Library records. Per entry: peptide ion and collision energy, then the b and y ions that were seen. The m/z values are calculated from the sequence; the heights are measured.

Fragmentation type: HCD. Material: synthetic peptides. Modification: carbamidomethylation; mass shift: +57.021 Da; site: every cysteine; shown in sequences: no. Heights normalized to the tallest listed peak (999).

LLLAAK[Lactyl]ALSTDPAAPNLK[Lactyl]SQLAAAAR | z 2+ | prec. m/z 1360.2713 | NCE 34
(175.119 379) <y1>
(227.175 141) <b2>
(340.259 121) <b3>
(459.267 112) <y5>
(482.334 116) <b5>
(572.352 104) <y6>
(753.487 214) <b7>
(787.442 166) <y8>
(1311.738 734) <y12>
(1550.865 999) <y15>
(1853.972 199) <y18>

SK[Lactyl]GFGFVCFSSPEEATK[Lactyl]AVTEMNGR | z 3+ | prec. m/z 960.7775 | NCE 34
(175.119 569) <y1>
(232.140 223) <y2>
(345.177 190) <b3>
(346.183 148) <y3>
(477.224 273) <y4>
(549.267 109) <b5>
(606.266 238) <y5>
(707.314 999) <y6>
(806.383 890) <y7>
(877.420 859) <y8>
(1077.536 211) <y9>
(1178.583 341) <y10>
(1249.620 249) <y11>
(1378.663 146) <y12>
(1604.758 134) <y14>

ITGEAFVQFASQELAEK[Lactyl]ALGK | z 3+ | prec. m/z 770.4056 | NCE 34
(147.113 228) <y1>
(204.134 592) <y2>
(215.139 320) <b2>
(272.160 90) <b3>
(317.218 450) <y3>
(388.255 403) <y4>
(401.203 319) <b4>
(472.240 294) <b5>
(588.372 352) <y5>
(619.309 203) <b6>
(717.414 516) <y6>
(718.377 142) <b7>
(788.451 999) <y7>
(846.436 380) <b8>
(901.535 522) <y8>
(993.504 198) <b9>
(1030.578 424) <y9>
(1064.541 77) <b10>
(1158.636 109) <y10>
(1245.668 257) <y11>
(1316.706 159) <y12>
(1408.674 94) <b13>
(1463.774 164) <y13>

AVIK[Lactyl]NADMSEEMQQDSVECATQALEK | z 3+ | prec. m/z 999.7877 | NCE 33
(147.113 999) <y1>
(171.113 507) <b2>
(276.155 525) <y2>
(284.197 317) <b3>
(389.239 716) <y3>
(460.277 995) <y4>
(484.313 434) <b4>
(588.335 469) <y5>
(598.356 269) <b5>
(669.393 491) <b6>
(689.383 837) <y6>
(760.420 653) <y7>
(784.420 613) <b7>
(915.460 423) <b8>
(1002.492 231) <b9>
(1041.951 318) <y18(2+)>
(1049.493 260) <y9>
(1131.535 286) <b10>
(1260.578 414) <b11>
(1391.618 132) <b12>
(1519.677 106) <b13>

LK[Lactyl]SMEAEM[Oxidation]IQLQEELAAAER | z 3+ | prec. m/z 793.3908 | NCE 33
(175.119 999) <y1>
(201.123 294) <b3(2+)>
(259.140 198) <y5(2+)>
(314.207 287) <b2>
(331.165 128) <b5(2+)>
(375.199 212) <y3>
(401.239 165) <b3>
(446.236 403) <y4>
(504.722 434) <b8(2+)>
(517.273 337) <y5>
(630.357 367) <y6>
(661.323 205) <b5>
(732.360 188) <b6>
(759.385 403) <y13(2+)>
(759.400 403) <y7>
(861.402 202) <b7>
(888.442 964) <y8>
(1008.438 297) <b8>
(1016.501 855) <y9>
(1102.527 108) <b19(2+)>
(1129.585 876) <y10>
(1257.643 340) <y11>

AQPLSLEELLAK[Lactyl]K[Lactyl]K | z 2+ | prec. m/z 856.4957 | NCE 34
(147.113 312) <y1>
(200.103 999) <b2>
(297.156 143) <b3>
(347.229 356) <y2>
(547.345 308) <y3>
(618.382 353) <y4>
(731.466 274) <y5>
(756.948 152) <y12(2+)>
(844.550 132) <y6>
(973.593 207) <y7>
(1102.635 256) <y8>
(1215.719 219) <y9>
(1302.751 457) <y10>
(1415.836 81) <y11>
(1512.888 348) <y12>

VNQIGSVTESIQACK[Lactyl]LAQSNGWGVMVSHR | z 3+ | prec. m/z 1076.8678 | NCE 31
(175.119 290) <y1>
(214.119 342) <b2>
(312.178 102) <y2>
(315.163 34) <y5(2+)>
(342.177 999) <b3>
(393.208 134) <y7(2+)>
(399.210 296) <y3>
(455.261 156) <b4>
(486.248 15) <y8(2+)>
(498.278 71) <y4>
(512.283 26) <b5>
(599.315 56) <b6>
(629.319 108) <y5>
(679.325 8) <y12(2+)>
(698.383 121) <b7>
(714.844 61) <y13(2+)>
(728.387 52) <y6>
(771.386 33) <y14(2+)>
(785.409 185) <y7>
(900.962 16) <b16(2+)>
(928.473 43) <b9>
(1028.509 18) <y9>
(1142.552 178) <y10>
(1151.065 4) <y20(2+)>
(1229.584 154) <y11>
(1251.108 12) <b23(2+)>
(1315.644 11) <y23(2+)>
(1327.685 14) <b13>
(1357.643 57) <y12>
(1387.671 151) <y25(2+)>
(1428.680 54) <y13>
(1459.213 29) <b27(2+)>
(1487.716 29) <b14>
(1541.764 61) <y14>
(1741.880 9) <y15>
(1800.916 13) <b16>
(2000.012 10) <b18>

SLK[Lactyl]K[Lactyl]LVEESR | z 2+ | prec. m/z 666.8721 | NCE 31
(175.119 256) <y1>
(201.123 191) <b2>
(262.151 348) <y2>
(391.194 176) <y3>
(401.239 739) <b3>
(466.756 28) <y7(2+)>
(520.236 508) <y4>
(536.300 21) <b8(2+)>
(566.814 375) <y8(2+)>
(601.356 115) <b4>
(619.305 686) <y5>
(623.356 72) <y9(2+)>
(714.440 47) <b5>
(732.389 976) <y6>
(813.508 24) <b6>
(932.505 999) <y7>
(1071.593 2) <b8>
(1132.621 397) <y8>

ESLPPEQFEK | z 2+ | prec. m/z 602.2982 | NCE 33
(147.113 295) <y1>
(217.082 294) <b2>
(276.155 121) <y2>
(330.166 48) <b3>
(389.193 89) <y6(2+)>
(423.224 38) <y3>
(437.719 805) <y7(2+)>
(551.282 80) <y4>
(680.325 150) <y5>
(777.378 665) <y6>
(874.430 999) <y7>

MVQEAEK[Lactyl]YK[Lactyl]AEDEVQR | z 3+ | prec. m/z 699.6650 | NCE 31
(175.119 819) <y1>
(231.116 128) <b2>
(266.148 67) <y4(2+)>
(303.178 187) <y2>
(359.175 179) <b3>
(488.217 56) <b4>
(523.759 115) <y8(2+)>
(526.242 17) <b8(2+)>
(531.289 195) <y4>
(559.254 114) <b5>
(605.291 12) <y9(2+)>
(626.300 36) <b9(2+)>
(646.315 333) <y5>
(688.297 97) <b6>
(775.358 505) <y6>
(805.389 48) <y12(2+)>
(846.395 999) <y7>
(888.413 113) <b7>
(1046.511 367) <y8>
(1051.476 154) <b8>
(1209.575 208) <y9>
(1409.691 35) <y10>
(1609.770 13) <y12>

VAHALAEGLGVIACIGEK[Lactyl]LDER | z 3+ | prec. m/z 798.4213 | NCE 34
(171.113 17) <b2>
(175.119 127) <y1>
(304.162 444) <y2>
(308.172 63) <b3>
(366.698 10) <y5(2+)>
(375.201 17) <b8(2+)>
(379.209 94) <b4>
(419.188 149) <y3>
(431.743 25) <b9(2+)>
(459.730 7) <y7(2+)>
(460.253 112) <b10(2+)>
(492.293 106) <b5>
(509.788 78) <b11(2+)>
(516.272 26) <y8(2+)>
(532.273 118) <y4>
(563.330 131) <b6>
(566.330 33) <b12(2+)>
(601.848 7) <b13(2+)>
(681.864 5) <b14(2+)>
(692.373 146) <b7>
(732.389 189) <y5>
(749.394 210) <b8>
(861.431 144) <y6>
(862.478 156) <b9>
(918.453 999) <y7>
(919.500 684) <b10>
(1018.568 462) <b11>
(1031.537 296) <y8>
(1131.652 85) <b12>
(1202.689 54) <b13>
(1531.778 7) <y13>

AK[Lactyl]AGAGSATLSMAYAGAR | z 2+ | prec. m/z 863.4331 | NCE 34
(175.119 999) <y1>
(272.160 771) <b2>
(303.178 281) <y3>
(343.198 389) <b3>
(374.215 120) <y4>
(400.219 166) <b4>
(537.278 146) <y5>
(608.315 201) <y6>
(739.356 118) <y7>
(826.388 436) <y8>
(939.472 290) <y9>
(1040.519 421) <y10>
(1111.556 332) <y11>
(1198.589 303) <y12>
(1255.610 992) <y13>
(1383.669 577) <y15>
(1454.706 781) <y16>

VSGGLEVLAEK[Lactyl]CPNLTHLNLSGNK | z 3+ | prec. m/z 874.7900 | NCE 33
(147.113 80) <y1>
(187.108 137) <b2>
(244.129 44) <b3>
(261.156 99) <y2>
(301.151 181) <b4>
(318.177 152) <y3>
(405.209 252) <y4>
(414.235 121) <b5>
(518.293 95) <y5>
(543.277 337) <b6>
(632.336 254) <y6>
(642.346 70) <b7>
(654.357 221) <y12(2+)>
(745.420 206) <y7>
(755.430 28) <b8>
(763.880 67) <b14(2+)>
(882.479 271) <y8>
(983.527 284) <y9>
(1096.611 99) <y10>
(1190.120 48) <y21(2+)>
(1210.654 61) <y11>
(1307.707 999) <y12>
(1526.752 73) <b14>

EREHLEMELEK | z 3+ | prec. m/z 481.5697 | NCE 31
(147.113 999) <y1>
(259.645 2) <y4(2+)>
(276.155 223) <y2>
(276.630 496) <b4(2+)>
(286.151 71) <b2>
(325.165 18) <y5(2+)>
(333.172 227) <b5(2+)>
(389.239 169) <y3>
(389.686 10) <y6(2+)>
(397.693 622) <b6(2+)>
(415.194 91) <b3>
(446.228 55) <y7(2+)>
(463.213 309) <b7(2+)>
(518.282 147) <y4>
(527.735 789) <b8(2+)>
(552.253 980) <b4>
(584.277 179) <b9(2+)>
(648.798 82) <b10(2+)>
(649.323 442) <y5>
(665.337 95) <b5>
(778.365 380) <y6>
(794.379 151) <b6>
(891.449 69) <y7>
(925.420 55) <b7>
(1054.462 176) <b8>
(1167.546 51) <b9>